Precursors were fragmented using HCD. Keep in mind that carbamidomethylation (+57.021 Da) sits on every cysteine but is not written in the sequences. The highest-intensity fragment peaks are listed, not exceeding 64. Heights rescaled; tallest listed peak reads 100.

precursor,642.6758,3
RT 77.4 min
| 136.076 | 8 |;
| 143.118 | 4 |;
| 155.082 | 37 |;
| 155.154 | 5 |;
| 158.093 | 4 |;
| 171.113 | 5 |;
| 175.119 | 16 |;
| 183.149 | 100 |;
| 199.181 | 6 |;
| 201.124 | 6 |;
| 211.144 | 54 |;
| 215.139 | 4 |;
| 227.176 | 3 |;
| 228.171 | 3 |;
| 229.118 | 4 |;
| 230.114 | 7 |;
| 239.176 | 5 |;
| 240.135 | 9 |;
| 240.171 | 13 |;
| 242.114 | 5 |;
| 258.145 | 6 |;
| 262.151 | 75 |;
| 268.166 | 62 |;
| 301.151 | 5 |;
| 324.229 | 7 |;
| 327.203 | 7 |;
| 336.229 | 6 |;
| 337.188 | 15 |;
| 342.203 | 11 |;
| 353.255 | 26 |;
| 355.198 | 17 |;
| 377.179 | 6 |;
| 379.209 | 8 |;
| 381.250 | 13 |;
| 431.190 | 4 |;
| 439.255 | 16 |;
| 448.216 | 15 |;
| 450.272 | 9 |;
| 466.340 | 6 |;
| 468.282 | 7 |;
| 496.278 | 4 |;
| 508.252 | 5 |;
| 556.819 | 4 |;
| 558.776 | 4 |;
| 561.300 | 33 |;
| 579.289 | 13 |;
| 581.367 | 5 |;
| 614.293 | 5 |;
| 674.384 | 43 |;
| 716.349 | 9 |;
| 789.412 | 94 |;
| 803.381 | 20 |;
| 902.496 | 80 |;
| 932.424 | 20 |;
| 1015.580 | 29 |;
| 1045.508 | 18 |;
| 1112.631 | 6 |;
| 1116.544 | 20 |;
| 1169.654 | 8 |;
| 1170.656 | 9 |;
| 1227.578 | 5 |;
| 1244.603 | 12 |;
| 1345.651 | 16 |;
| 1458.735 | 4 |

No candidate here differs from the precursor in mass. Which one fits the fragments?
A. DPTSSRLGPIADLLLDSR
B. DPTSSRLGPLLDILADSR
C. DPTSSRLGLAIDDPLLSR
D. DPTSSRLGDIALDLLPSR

Choose B, DPTSSRLGPLLDILADSR.

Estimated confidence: 90%
Peak identities:
  158.09 y(1)-NH3
  175.12 y(1)
  262.15 y(2)
  268.17 internal-LGP
  324.23 internal-PLL
  342.20 internal-LLD
  377.18 y(3)
  381.25 internal-LGPL
  431.19 y(4)-NH3
  439.26 internal-PLLD
  448.22 y(4)
  556.82 y(10)++
  561.30 y(5)
  674.38 y(6)
  789.41 y(7)
  902.50 y(8)
  1015.58 y(9)
  1112.63 y(10)
  1169.65 y(11)
  1170.66 y(11) isotope